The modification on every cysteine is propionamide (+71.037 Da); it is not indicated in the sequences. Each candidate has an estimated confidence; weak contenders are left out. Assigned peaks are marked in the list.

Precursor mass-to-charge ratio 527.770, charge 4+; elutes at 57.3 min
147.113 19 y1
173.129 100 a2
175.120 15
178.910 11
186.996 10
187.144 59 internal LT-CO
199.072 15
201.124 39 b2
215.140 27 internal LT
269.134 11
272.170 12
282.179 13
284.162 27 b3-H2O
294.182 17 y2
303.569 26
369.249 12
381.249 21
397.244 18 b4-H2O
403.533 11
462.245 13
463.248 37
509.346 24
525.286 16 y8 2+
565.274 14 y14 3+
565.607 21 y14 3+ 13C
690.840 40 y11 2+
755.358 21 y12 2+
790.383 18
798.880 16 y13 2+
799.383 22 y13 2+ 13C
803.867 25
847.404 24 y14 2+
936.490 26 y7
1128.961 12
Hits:
  SLTIPSESEDIHKDYVFK (prob. 0.99)
Theoretical neutral mass: 2107.0474 Da; Bond coverage: 9 of 17; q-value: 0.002; From protein: FERM, ARHGEF and pleckstrin domain-containing protein 1 (FARP1, A0ABI0P3S2); Neutral mass: 2107.051 Da; Termini: one end was not made by the enzyme; Order taken from the database: S1-L2, T3-I4, S8-D10, H12-V16

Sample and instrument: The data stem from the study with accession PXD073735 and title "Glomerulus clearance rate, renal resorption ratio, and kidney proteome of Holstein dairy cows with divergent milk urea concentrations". Sample origin: Bos taurus. Sample details: strain: German Holstein; material: kidney cortex and medulla; medium: total mixed ration, 15% crude protein. Digestion of the proteins employed trypsin. The spectra were recorded on Q Exactive HF.